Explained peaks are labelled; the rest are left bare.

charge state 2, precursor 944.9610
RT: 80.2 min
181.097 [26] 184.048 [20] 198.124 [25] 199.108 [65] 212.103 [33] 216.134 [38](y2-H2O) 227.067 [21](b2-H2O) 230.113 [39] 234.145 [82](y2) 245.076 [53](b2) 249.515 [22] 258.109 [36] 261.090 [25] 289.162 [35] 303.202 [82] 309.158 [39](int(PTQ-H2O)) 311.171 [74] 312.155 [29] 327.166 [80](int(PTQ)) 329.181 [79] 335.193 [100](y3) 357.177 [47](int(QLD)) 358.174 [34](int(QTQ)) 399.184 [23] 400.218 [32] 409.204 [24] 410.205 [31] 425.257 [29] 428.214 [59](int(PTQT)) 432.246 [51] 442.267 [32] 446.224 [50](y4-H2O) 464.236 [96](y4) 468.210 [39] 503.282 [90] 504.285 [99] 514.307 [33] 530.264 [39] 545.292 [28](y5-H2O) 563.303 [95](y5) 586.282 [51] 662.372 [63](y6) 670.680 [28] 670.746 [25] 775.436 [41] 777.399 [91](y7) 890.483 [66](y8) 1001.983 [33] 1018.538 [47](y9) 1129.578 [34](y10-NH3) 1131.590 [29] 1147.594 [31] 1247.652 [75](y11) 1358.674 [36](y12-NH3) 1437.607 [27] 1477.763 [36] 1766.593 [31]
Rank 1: EDAPTQTQQLDVVETSK - 0.99
PTMs: none | Mass error: +0.7 ppm | Cleavages seen: 10 of 16 | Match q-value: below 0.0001 | Organism: Chlorobaculum tepidum | Measured neutral mass: 1887.907 Da

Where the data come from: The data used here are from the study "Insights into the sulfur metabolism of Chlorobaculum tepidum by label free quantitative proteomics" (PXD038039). Sample from Chlorobaculum tepidum TLS. Recorded for this sample: material: whole cell lysate; time: 20 hours post incubation. Enzymatic digestion was performed using trypsin. The data were collected using HCD fragmentation.